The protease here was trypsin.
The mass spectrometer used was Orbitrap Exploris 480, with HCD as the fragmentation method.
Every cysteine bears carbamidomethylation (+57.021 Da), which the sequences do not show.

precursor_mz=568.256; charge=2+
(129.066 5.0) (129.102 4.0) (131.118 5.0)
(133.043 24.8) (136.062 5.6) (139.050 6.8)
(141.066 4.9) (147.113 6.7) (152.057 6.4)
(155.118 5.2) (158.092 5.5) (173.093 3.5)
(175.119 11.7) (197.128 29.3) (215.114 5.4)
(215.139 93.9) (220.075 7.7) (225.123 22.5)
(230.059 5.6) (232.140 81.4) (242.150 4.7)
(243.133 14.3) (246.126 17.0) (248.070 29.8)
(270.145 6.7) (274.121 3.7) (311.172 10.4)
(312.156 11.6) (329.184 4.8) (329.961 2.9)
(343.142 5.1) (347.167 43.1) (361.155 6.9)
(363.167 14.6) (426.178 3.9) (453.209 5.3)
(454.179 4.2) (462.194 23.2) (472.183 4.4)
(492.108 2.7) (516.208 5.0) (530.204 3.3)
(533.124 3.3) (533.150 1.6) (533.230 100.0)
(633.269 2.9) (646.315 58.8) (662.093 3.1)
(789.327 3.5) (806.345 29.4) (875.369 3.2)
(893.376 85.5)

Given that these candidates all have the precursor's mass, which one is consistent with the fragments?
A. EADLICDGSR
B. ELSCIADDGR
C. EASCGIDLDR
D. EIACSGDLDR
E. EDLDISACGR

ELSCIADDGR, candidate B. Matched b and y ions per candidate: 1 for A, 9 for B, 1 for C, 3 for D and 2 for E.

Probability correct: 0.99
Assigned peaks: 175.119 y1; 232.140 y2; 347.167 y3; 462.194 y4; 533.230 y5; 646.315 y6; 806.345 y7; 893.376 y8; 243.133 b2; 158.092 y1-NH3; 215.114 y2-NH3; 516.208 y5-NH3; 875.369 y8-H2O; 225.123 b2-H2O; 312.156 b3-H2O; 472.183 b4-H2O; 215.139 a2; 220.075 int(SC-CO); 230.059 int(SC-H2O); 246.126 int(CI-CO); 248.070 int(SC); 274.121 int(CI); 343.142 int(LSC-H2O); 361.155 int(LSC); 133.043 imm. C(cam)